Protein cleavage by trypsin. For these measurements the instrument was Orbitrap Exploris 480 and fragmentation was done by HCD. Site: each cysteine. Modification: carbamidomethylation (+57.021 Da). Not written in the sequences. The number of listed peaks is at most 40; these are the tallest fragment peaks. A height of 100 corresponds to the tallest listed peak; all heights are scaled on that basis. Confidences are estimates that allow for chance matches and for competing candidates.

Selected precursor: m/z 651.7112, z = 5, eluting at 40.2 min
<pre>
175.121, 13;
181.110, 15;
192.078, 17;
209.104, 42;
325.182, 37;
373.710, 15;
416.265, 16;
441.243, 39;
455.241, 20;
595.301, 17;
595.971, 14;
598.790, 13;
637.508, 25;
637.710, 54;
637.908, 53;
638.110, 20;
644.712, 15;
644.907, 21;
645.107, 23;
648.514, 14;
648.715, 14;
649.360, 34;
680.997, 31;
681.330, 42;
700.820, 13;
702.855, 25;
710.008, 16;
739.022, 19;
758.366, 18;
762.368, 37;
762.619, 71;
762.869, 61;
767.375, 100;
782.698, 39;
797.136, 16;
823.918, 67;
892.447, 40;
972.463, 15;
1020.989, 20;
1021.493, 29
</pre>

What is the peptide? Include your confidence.
1. AHGRINPYMSSPCHIEVCLSEREDAVAR: 99%

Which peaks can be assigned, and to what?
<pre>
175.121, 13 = y1;
181.110, 15 = a2;
192.078, 17 = ?;
209.104, 42 = b2;
325.182, 37 = b6++;
373.710, 15 = b7++;
416.265, 16 = y4;
441.243, 39 = ?;
455.241, 20 = b8++;
595.301, 17 = y15+++;
595.971, 14 = ?;
598.790, 13 = b11-H2O++;
637.508, 25 = y27^5;
637.710, 54 = y27^5 iso1;
637.908, 53 = y27^5 iso2;
638.110, 20 = y27^5 iso3;
644.712, 15 = ?;
644.907, 21 = ?;
645.107, 23 = ?;
648.514, 14 = ?;
648.715, 14 = ?;
649.360, 34 = b6;
680.997, 31 = y17+++;
681.330, 42 = y17+++ iso1;
700.820, 13 = ?;
702.855, 25 = y12++;
710.008, 16 = y18+++;
739.022, 19 = y19+++;
758.366, 18 = y13-H2O++;
762.368, 37 = ?;
762.619, 71 = ?;
762.869, 61 = ?;
767.375, 100 = y13++;
782.698, 39 = y20+++;
797.136, 16 = ?;
823.918, 67 = y14++;
892.447, 40 = y15++;
972.463, 15 = y16++;
1020.989, 20 = y17++;
1021.493, 29 = y17++ iso1
</pre>